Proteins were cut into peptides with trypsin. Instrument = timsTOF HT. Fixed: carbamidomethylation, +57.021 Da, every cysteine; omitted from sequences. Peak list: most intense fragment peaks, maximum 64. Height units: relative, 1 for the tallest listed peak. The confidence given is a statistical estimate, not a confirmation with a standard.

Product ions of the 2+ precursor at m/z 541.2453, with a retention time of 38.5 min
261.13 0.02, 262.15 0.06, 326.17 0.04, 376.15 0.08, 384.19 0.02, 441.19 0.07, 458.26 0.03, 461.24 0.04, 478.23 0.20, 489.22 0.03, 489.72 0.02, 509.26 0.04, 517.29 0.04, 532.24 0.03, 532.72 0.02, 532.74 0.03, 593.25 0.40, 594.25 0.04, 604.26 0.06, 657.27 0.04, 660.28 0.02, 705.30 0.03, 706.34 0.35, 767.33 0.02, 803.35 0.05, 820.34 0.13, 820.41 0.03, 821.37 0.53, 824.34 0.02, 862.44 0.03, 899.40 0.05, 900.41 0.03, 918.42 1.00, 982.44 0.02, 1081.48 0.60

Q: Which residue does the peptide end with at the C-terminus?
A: R, arginine.

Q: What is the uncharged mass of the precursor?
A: 1080.476 Da, found by subtracting 1.00728 from the m/z and multiplying the difference by 2.

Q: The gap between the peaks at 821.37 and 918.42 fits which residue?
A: Subtraction gives 97.05, which matches the residue mass of proline (P) (97.05).

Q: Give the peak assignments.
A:
| m/z | ion |
|---|---|
| 261.13 | b2 |
| 262.15 | y2 |
| 326.17 | internal-PDI |
| 376.15 | b3 |
| 478.23 | y4 |
| 532.24 | precursor-H2O++ |
| 532.74 | precursor-NH3++ |
| 593.25 | y5 |
| 604.26 | b5 |
| 657.27 | internal-PDIDTD |
| 705.30 | b6 |
| 706.34 | y6 |
| 803.35 | y7-H2O |
| 820.34 | b7 |
| 821.37 | y7 |
| 900.41 | y8-H2O |
| 918.42 | y8 |
| 1081.48 | precursor |

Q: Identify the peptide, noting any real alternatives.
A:
- YPDIDTDSR [very high]

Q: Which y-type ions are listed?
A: y2, y4, y5, y6, y7 and y8.

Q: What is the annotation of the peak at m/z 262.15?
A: Ion: y2. m/z: 262.15. Corresponds to the last 2 residues (SR), charge 1+.

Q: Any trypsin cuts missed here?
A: No.

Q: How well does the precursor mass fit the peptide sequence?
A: The calculated value is m/z 541.2435, and the resulting error is +3.4 ppm.